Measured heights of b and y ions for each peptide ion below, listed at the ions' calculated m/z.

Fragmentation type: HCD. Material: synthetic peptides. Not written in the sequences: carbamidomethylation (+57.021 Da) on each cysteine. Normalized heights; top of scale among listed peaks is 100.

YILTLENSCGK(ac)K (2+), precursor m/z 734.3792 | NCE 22
mz=147.113; height=17; assignment=y1
mz=277.155; height=87; assignment=b2
mz=317.218; height=3; assignment=y2
mz=374.240; height=10; assignment=y3
mz=390.239; height=33; assignment=b3
mz=489.240; height=5; assignment=y8²⁺
mz=491.286; height=31; assignment=b4
mz=534.270; height=8; assignment=y4
mz=539.763; height=6; assignment=y9²⁺
mz=596.306; height=94; assignment=y10²⁺
mz=604.370; height=17; assignment=b5
mz=621.302; height=19; assignment=y5
mz=652.848; height=7; assignment=y11²⁺
mz=733.413; height=13; assignment=b6
mz=735.345; height=38; assignment=y6
mz=847.456; height=4; assignment=b7
mz=864.388; height=87; assignment=y7
mz=934.488; height=4; assignment=b8
mz=977.472; height=56; assignment=y8
mz=1078.520; height=94; assignment=y9
mz=1094.519; height=1; assignment=b9
mz=1151.540; height=1; assignment=b10
mz=1191.604; height=100; assignment=y10
mz=1321.646; height=14; assignment=b11

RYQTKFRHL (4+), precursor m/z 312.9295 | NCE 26
mz=132.102; height=24; assignment=y1
mz=269.161; height=16; assignment=y2
mz=286.669; height=23; assignment=y4²⁺
mz=320.172; height=84; assignment=b2
mz=350.716; height=26; assignment=y5²⁺
mz=373.205; height=25; assignment=b8³⁺
mz=401.240; height=20; assignment=y6²⁺
mz=425.262; height=25; assignment=y3
mz=448.230; height=21; assignment=b3
mz=490.775; height=13; assignment=b7²⁺
mz=549.278; height=8; assignment=b4
mz=572.330; height=100; assignment=y4
mz=700.425; height=8; assignment=y5

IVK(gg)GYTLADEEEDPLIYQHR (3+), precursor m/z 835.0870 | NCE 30
mz=175.119; height=14; assignment=y1
mz=213.160; height=13; assignment=b2
mz=312.178; height=14; assignment=y2
mz=358.696; height=4; assignment=y5²⁺
mz=415.238; height=3; assignment=y6²⁺
mz=440.236; height=18; assignment=y3
mz=455.298; height=21; assignment=b3
mz=463.764; height=44; assignment=y7²⁺
mz=521.277; height=5; assignment=y8²⁺
mz=538.293; height=3; assignment=b9²⁺
mz=585.799; height=2; assignment=y9²⁺
mz=603.300; height=76; assignment=y4
mz=650.320; height=5; assignment=y10²⁺
mz=675.382; height=4; assignment=b5
mz=714.841; height=4; assignment=y11²⁺
mz=716.384; height=36; assignment=y5
mz=772.355; height=5; assignment=y12²⁺
mz=776.430; height=8; assignment=b6
mz=789.370; height=3; assignment=b13²⁺
mz=807.873; height=4; assignment=y13²⁺
mz=829.468; height=13; assignment=y6
mz=864.415; height=9; assignment=y14²⁺
mz=889.514; height=5; assignment=b7
mz=914.939; height=8; assignment=y15²⁺
mz=926.521; height=100; assignment=y7
mz=960.551; height=7; assignment=b8
mz=996.471; height=7; assignment=y16²⁺
mz=1024.982; height=18; assignment=y17²⁺
mz=1041.548; height=25; assignment=y8
mz=1096.542; height=3; assignment=b18²⁺
mz=1146.051; height=16; assignment=y18²⁺
mz=1170.590; height=14; assignment=y9
mz=1299.633; height=9; assignment=y10
mz=1428.675; height=4; assignment=y11
mz=1543.702; height=8; assignment=y12
mz=1577.733; height=3; assignment=b13
mz=1614.740; height=4; assignment=y13

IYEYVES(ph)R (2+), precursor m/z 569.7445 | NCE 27
mz=175.119; height=9; assignment=y1
mz=277.155; height=100; assignment=b2
mz=342.117; height=8; assignment=y2
mz=406.197; height=34; assignment=b3
mz=471.160; height=8; assignment=y3
mz=513.202; height=7; assignment=y7²⁺
mz=570.228; height=19; assignment=y4
mz=733.292; height=55; assignment=y5
mz=862.334; height=78; assignment=y6
mz=1025.398; height=43; assignment=y7

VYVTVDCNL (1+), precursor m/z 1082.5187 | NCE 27
mz=263.139; height=100; assignment=b2
mz=362.207; height=51; assignment=b3
mz=463.255; height=79; assignment=b4
mz=521.202; height=44; assignment=y4
mz=562.324; height=33; assignment=b5
mz=677.350; height=30; assignment=b6
mz=721.319; height=44; assignment=y6

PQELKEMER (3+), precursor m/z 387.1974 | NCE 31
mz=175.119; height=46; assignment=y1
mz=226.119; height=40; assignment=b2
mz=304.162; height=21; assignment=y2
mz=346.673; height=15; assignment=y5²⁺
mz=355.161; height=51; assignment=b3
mz=403.215; height=7; assignment=y6²⁺
mz=435.202; height=68; assignment=y3
mz=467.737; height=2; assignment=y7²⁺
mz=468.245; height=10; assignment=b4
mz=531.766; height=2; assignment=y8²⁺
mz=564.245; height=100; assignment=y4
mz=692.340; height=35; assignment=y5
mz=805.424; height=23; assignment=y6
mz=934.466; height=4; assignment=y7

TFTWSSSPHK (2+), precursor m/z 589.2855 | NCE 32
mz=147.113; height=8; assignment=y1
mz=249.123; height=61; assignment=b2
mz=284.172; height=13; assignment=y2
mz=350.171; height=17; assignment=b3
mz=381.224; height=44; assignment=y3
mz=414.704; height=4; assignment=y7²⁺
mz=465.227; height=16; assignment=y8²⁺
mz=468.257; height=7; assignment=y4
mz=538.762; height=4; assignment=y9²⁺
mz=555.289; height=21; assignment=y5
mz=642.321; height=75; assignment=y6
mz=828.400; height=53; assignment=y7
mz=929.448; height=100; assignment=y8
mz=1031.458; height=1; assignment=b9
mz=1076.516; height=3; assignment=y9

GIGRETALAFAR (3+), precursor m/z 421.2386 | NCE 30
mz=171.113; height=4; assignment=b2
mz=175.119; height=24; assignment=y1
mz=232.634; height=2; assignment=y4²⁺
mz=246.156; height=14; assignment=y2
mz=289.176; height=2; assignment=y5²⁺
mz=384.235; height=3; assignment=b4
mz=393.224; height=49; assignment=y3
mz=464.262; height=92; assignment=y4
mz=513.278; height=3; assignment=b5
mz=546.301; height=100; assignment=y10²⁺
mz=577.346; height=28; assignment=y5
mz=614.326; height=7; assignment=b6
mz=648.383; height=6; assignment=y6
mz=685.363; height=51; assignment=b7
mz=749.430; height=2; assignment=y7
mz=798.447; height=10; assignment=b8
mz=869.484; height=2; assignment=b9
mz=878.473; height=2; assignment=y8

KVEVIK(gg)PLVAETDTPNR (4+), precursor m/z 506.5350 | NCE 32
mz=175.119; height=18; assignment=y1
mz=193.611; height=18; assignment=y3²⁺
mz=228.171; height=4; assignment=b2
mz=244.135; height=4; assignment=y4²⁺
mz=289.162; height=9; assignment=y2
mz=357.213; height=7; assignment=b3
mz=386.215; height=100; assignment=y3
mz=406.255; height=5; assignment=b6²⁺
mz=454.782; height=2; assignment=b7²⁺
mz=456.282; height=17; assignment=b4
mz=487.262; height=44; assignment=y4
mz=556.309; height=4; assignment=y14³⁺
mz=560.858; height=4; assignment=b9²⁺
mz=569.366; height=41; assignment=b5
mz=596.377; height=3; assignment=b10²⁺
mz=602.289; height=21; assignment=y5
mz=606.815; height=3; assignment=y11²⁺
mz=703.337; height=18; assignment=y6
mz=768.935; height=2; assignment=b13²⁺
mz=811.504; height=13; assignment=b6
mz=832.380; height=6; assignment=y7
mz=903.417; height=9; assignment=y8
mz=1002.485; height=5; assignment=y9
mz=1021.640; height=4; assignment=b8
mz=1120.709; height=4; assignment=b9

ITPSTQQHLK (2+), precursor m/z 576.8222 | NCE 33
mz=147.113; height=9; assignment=y1
mz=215.139; height=15; assignment=b2
mz=260.197; height=6; assignment=y2
mz=377.714; height=1; assignment=y6²⁺
mz=397.256; height=7; assignment=y3
mz=421.230; height=4; assignment=y7²⁺
mz=469.756; height=100; assignment=y8²⁺
mz=520.280; height=11; assignment=y9²⁺
mz=653.373; height=5; assignment=y5
mz=754.421; height=17; assignment=y6
mz=841.453; height=32; assignment=y7
mz=893.448; height=1; assignment=b8
mz=938.505; height=61; assignment=y8
mz=1039.553; height=2; assignment=y9

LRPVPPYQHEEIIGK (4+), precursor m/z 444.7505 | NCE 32
mz=147.113; height=16; assignment=y1
mz=159.113; height=3; assignment=y3²⁺
mz=204.134; height=31; assignment=y2
mz=270.192; height=11; assignment=b2
mz=282.187; height=10; assignment=b5²⁺
mz=317.218; height=11; assignment=y3
mz=367.245; height=5; assignment=b3
mz=405.212; height=2; assignment=y10³⁺
mz=413.227; height=4; assignment=y7²⁺
mz=430.302; height=3; assignment=y4
mz=437.563; height=6; assignment=y11³⁺
mz=466.314; height=100; assignment=b4
mz=477.256; height=2; assignment=y8²⁺
mz=558.788; height=6; assignment=y9²⁺
mz=607.314; height=26; assignment=y10²⁺
mz=655.841; height=5; assignment=y11²⁺
mz=688.388; height=6; assignment=y6
mz=825.446; height=11; assignment=y7
mz=953.505; height=4; assignment=y8
mz=1116.568; height=3; assignment=y9

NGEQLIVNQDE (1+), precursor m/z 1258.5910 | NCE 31
mz=172.072; height=11; assignment=b2
mz=301.114; height=31; assignment=b3
mz=391.146; height=9; assignment=y3
mz=429.173; height=54; assignment=b4
mz=505.189; height=11; assignment=y4
mz=542.257; height=100; assignment=b5
mz=655.341; height=39; assignment=b6
mz=754.409; height=15; assignment=b7
mz=868.452; height=8; assignment=b8

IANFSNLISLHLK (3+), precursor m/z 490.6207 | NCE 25
mz=147.113; height=7; assignment=y1
mz=185.128; height=37; assignment=b2
mz=299.171; height=6; assignment=b3
mz=355.732; height=12; assignment=y6²⁺
mz=397.256; height=12; assignment=y3
mz=412.274; height=4; assignment=y7²⁺
mz=510.340; height=6; assignment=y4
mz=512.811; height=7; assignment=y9²⁺
mz=586.345; height=26; assignment=y10²⁺
mz=597.372; height=100; assignment=y5
mz=643.367; height=77; assignment=y11²⁺
mz=647.315; height=21; assignment=b6
mz=678.885; height=98; assignment=y12²⁺
mz=710.456; height=53; assignment=y6
mz=760.399; height=27; assignment=b7
mz=823.540; height=12; assignment=y7
mz=937.583; height=13; assignment=y8
mz=1024.615; height=31; assignment=y9

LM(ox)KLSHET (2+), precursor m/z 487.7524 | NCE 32
mz=120.066; height=48; assignment=y1
mz=261.127; height=21; assignment=b2
mz=357.693; height=16; assignment=y6²⁺
mz=363.702; height=12; assignment=b6²⁺
mz=386.167; height=26; assignment=y3
mz=428.223; height=23; assignment=b7²⁺
mz=431.210; height=40; assignment=y7²⁺
mz=473.199; height=40; assignment=y4
mz=502.306; height=10; assignment=b4
mz=586.283; height=29; assignment=y5
mz=714.378; height=100; assignment=y6
mz=726.397; height=13; assignment=b6
mz=861.413; height=29; assignment=y7